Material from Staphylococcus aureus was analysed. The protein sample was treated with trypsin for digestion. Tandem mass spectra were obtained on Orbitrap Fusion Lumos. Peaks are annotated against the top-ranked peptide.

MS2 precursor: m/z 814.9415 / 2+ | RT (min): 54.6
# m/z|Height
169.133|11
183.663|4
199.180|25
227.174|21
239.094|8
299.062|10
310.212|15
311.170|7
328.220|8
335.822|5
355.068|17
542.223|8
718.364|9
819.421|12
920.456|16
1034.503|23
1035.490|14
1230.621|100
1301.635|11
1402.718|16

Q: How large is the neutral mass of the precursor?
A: It is 1627.868 Da, since (m/z − 1.00728) × 2 gives that value.

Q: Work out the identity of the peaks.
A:
- 718.36: y6
- 819.42: y7 +T
- 920.46: y8 +T
- 1034.50: y9 +N
- 1230.62: y11 +PV
- 1301.64: y12 +A
- 1402.72: y13 +T
- 227.17: b2 +LI
- 328.22: b3 +T
- 310.21: b3-H2O
- 199.18: a2
- 311.17: PVN internal

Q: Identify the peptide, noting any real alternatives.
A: LITAPVNTTLEEAEK
P(correct): 0.99

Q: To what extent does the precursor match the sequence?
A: The error is +1.0 ppm relative to the theoretical m/z of 814.9407.

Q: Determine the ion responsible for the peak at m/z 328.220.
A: You are looking at b3 at m/z 328.220, which corresponds to the first 3 residues (LIT), charge 1+.

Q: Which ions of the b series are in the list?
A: b2 and b3.

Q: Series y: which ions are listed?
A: y6, y7, y8, y9, y11, y12 and y13.